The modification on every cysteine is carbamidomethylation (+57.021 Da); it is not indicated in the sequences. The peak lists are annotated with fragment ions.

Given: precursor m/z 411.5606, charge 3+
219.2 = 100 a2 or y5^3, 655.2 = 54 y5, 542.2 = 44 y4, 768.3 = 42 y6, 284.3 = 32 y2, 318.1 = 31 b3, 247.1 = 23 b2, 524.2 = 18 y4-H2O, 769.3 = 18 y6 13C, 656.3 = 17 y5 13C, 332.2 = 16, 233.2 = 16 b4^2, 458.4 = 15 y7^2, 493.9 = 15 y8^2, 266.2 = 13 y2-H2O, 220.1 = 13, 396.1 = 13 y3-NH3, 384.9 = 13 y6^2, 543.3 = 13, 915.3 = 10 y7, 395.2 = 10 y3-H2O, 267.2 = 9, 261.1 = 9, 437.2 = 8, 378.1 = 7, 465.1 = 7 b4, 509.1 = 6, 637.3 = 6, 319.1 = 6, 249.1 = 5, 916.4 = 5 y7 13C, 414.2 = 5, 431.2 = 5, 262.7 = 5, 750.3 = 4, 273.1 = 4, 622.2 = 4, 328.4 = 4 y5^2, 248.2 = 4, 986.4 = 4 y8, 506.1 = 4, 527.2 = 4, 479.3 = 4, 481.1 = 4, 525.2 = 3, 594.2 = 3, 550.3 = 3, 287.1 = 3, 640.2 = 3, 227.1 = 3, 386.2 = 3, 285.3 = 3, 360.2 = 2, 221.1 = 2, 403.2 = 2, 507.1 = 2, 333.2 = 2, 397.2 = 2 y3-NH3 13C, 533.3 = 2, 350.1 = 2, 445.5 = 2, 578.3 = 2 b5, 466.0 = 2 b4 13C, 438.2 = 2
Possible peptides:
1. FVAFLIEEHK 0.99
PTMs: none
Chemical formula: C60H89N13O15
Error: -0.1 ppm
Bonds covered: 6 of 9
Taxon: Bacillus subtilis

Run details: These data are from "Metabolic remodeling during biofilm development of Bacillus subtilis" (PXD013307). Species of origin: Bacillus subtilis subsp. subtilis NCIB 3610 = ATCC 6051 = DSM 10. Recorded for this sample: strain: NCIB 3610; material: pellicle biofilm cells; time: 32 h. Digestion: trypsin. The fragments were produced by HCD. Low-resolution MS/MS; allow 0.5 m/z on fragment masses.